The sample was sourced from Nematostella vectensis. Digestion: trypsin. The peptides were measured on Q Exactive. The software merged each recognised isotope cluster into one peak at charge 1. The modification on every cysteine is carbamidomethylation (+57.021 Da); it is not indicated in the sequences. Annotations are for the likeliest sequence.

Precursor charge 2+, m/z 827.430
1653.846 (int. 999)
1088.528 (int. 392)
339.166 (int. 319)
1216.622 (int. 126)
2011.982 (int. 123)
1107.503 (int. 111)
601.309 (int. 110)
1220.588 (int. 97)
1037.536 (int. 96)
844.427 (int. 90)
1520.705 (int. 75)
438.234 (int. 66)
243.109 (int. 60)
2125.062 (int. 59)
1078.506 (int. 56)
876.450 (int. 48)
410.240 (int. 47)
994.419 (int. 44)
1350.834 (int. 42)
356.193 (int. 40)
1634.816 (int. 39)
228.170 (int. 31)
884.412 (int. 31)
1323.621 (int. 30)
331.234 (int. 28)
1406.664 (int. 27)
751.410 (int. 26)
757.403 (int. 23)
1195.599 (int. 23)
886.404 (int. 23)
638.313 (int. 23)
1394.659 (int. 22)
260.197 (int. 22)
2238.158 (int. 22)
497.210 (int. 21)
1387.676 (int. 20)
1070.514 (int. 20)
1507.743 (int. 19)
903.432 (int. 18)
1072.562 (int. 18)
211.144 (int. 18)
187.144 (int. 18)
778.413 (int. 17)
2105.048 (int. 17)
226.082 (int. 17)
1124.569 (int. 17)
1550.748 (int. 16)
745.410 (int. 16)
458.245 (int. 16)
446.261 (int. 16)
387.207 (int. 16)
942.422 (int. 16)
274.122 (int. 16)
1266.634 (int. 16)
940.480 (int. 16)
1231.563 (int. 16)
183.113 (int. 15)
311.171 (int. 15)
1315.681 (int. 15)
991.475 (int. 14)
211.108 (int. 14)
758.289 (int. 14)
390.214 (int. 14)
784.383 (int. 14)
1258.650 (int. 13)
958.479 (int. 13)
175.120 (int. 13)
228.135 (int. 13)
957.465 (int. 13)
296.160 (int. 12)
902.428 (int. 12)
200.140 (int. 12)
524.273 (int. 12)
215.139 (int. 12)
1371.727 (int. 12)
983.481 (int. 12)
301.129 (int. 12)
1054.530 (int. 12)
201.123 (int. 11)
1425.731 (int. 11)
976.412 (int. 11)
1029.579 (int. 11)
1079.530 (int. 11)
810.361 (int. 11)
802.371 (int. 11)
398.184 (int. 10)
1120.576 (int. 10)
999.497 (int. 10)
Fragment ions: 260.197 is y2 +LK, 331.234 is y3 +A, 446.261 is y4 +D, 745.410 is y7 +GLE, 876.450 is y8 +M, 991.475 is y9 +D, 1088.528 is y10 +P, 1216.622 is y11 +K, 1315.681 is y12 +V, 211.108 is b2 +(-17.03)-QV, 339.166 is b3 +Q, 438.234 is b4 +V, 778.413 is b7 +KPD, 1323.621 is b12, 1394.659 is b13 +A, 1507.743 is b14 +L, 1070.514 is y10-H2O, 1425.731 is y13-H2O, 183.113 is a2, 311.171 is a3, 410.240 is a4, 1653.846 is parent
Putative peptide: (-17.03)-QVQVKPDMGLEDALK 99%
Modified residues: cyclisation to pyroglutamate on the N-terminus
Elemental formula: C72H120N18O24S
Monoisotopic mass: 1652.8444 Da
Matched intensity: 55%
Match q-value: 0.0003
Source protein: DJ-1/PfpI domain-containing protein (NEMVEDRAFT_v1g190290, A7SJ12)
Species: Nematostella vectensis
Precursor neutral mass: 1652.845 Da
Order not shown by the fragments: Q1-V2, G9-E11